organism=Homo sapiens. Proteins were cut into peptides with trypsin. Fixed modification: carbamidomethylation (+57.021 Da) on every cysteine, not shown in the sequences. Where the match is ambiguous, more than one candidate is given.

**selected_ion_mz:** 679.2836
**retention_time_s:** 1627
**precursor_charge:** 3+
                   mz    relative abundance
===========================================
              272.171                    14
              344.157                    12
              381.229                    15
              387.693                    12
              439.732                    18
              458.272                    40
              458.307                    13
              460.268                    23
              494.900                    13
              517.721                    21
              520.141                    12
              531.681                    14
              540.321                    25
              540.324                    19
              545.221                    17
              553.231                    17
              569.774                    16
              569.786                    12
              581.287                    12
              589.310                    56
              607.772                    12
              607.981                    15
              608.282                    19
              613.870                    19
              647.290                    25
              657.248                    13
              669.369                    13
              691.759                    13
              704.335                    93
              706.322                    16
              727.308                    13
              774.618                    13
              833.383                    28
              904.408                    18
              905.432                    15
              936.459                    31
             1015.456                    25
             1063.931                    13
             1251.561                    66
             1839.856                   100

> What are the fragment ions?
y2+ = 272.171; y6-NH3++ = 344.157; y4+ = 458.272; b9-H3PO4++ = 517.721; b5+ = 540.324; b10-H3PO4++ = 553.231; y5+ = 589.310; b6+ = 669.369; y6+ = 704.335; y7+ = 833.383; y8+ = 904.408; y9-H2O+ = 1015.456

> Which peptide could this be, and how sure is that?
RLAAQES(+79.97)S(+79.97)EAEDMSVPR - 0.99